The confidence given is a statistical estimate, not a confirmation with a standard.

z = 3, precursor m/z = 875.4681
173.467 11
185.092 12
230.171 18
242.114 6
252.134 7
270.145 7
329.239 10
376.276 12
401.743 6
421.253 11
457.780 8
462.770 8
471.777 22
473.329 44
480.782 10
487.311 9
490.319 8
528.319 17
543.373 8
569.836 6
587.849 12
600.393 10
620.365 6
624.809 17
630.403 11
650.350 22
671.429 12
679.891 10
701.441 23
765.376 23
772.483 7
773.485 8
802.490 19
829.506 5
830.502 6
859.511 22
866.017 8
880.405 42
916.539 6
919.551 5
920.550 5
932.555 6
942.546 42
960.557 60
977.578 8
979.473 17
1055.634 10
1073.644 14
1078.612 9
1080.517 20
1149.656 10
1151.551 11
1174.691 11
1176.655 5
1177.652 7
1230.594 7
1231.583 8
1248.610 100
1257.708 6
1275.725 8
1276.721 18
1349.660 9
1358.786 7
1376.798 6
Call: (tmt)-VTLSATGTITTTPATVDDC(cam)NK(tmt)
Confidence: 0.99
Mods: a TMT 6/10/11-plex tag on the N-terminus, carbamidomethylation on C19 and a TMT 6/10/11-plex tag on K21
Error: +1.7 ppm
Share of listed intensity explained: 62%
Cleavages seen: 19 of 20
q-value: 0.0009
Precursor neutral mass: 2623.382 Da
Residues the ladder does not order: T2-L3
Peak annotations: 376.276 (y1 +K(tmt)), 490.319 (y2 +N), 650.350 (y3 +C(cam)), 765.376 (y4 +D), 880.405 (y5 +D), 979.473 (y6 +V), 1080.517 (y7 +T), 1151.551 (y8 +A), 1248.610 (y9 +P), 624.809 (y9 2+), 1349.660 (y10 +T), 329.239 (b1 +(tmt)-V), 543.373 (b3 +TL), 630.403 (b4 +S), 701.441 (b5 +A), 802.490 (b6 +T), 859.511 (b7 +G), 960.557 (b8 +T), 1073.644 (b9 +I), 1174.691 (b10 +T), 1230.594 (y9-H2O), 1231.583 (y9-NH3), 942.546 (b8-H2O), 1055.634 (b9-H2O), 1358.786 (b12-H2O), 252.134 (TPA-H2O internal), 270.145 (TPA internal), 230.171 (tag ion)
Looks chimeric with: (tmt)-VSALATGPSYVPK(tmt) [z=2] - 473.329 (y2), 487.311 (b3), 600.393 (b4), 671.429 (b5), 919.551 (y6), 1176.655 (b10)

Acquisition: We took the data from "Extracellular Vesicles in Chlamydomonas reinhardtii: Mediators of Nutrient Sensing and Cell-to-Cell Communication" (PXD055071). Sample: Chlamydomonas reinhardtii. Conditions of this sample: material: extracellular vesicles from culture medium. The enzyme used for digestion was trypsin. The fragmentation method was HCD, and the measurements were made on Orbitrap Fusion.